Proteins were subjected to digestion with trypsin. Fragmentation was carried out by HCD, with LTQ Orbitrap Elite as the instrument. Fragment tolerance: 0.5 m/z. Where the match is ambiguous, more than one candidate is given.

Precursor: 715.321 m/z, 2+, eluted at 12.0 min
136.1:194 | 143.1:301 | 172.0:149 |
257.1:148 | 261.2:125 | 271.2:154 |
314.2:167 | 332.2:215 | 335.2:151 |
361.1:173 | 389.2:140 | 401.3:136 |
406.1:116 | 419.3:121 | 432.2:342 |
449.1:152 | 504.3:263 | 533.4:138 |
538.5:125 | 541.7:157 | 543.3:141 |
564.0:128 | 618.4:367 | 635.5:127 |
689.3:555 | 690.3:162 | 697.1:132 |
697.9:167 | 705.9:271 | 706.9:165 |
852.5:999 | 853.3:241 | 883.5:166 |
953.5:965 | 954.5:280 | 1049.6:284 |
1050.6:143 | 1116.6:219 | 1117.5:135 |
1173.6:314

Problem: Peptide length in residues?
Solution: Peptide length = 14 residues.

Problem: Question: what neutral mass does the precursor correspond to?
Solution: Applying (m/z − 1.00728) × 2 yields 1428.627 Da.

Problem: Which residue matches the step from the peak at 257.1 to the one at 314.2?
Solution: Difference 57.1, in line with glycine (G) (residue mass 57.0).

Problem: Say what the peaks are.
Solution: 136.1 = imm Y, 143.1 = b2, 257.1 = b3, 314.2 = b4, 332.2 = y3, 504.3 = y5, 618.4 = y6, 635.5 = y12-H2O++, 689.3 = y7, 690.3 = y7 isotope, 852.5 = y8, 853.3 = y8 isotope, 953.5 = y9, 954.5 = y9 isotope, 1116.6 = y10, 1117.5 = y10 isotope, 1173.6 = y11

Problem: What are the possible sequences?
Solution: AANGYTYANGDNAK
Assignment confidence: 99%

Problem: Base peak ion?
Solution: m/z 852.5: y8, the last 8 residues (YANGDNAK), charge 1+.

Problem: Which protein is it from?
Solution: Glucanase (Ccel_0737, B8I7V9, Ruminiclostridium cellulolyticum), residues 396 to 409.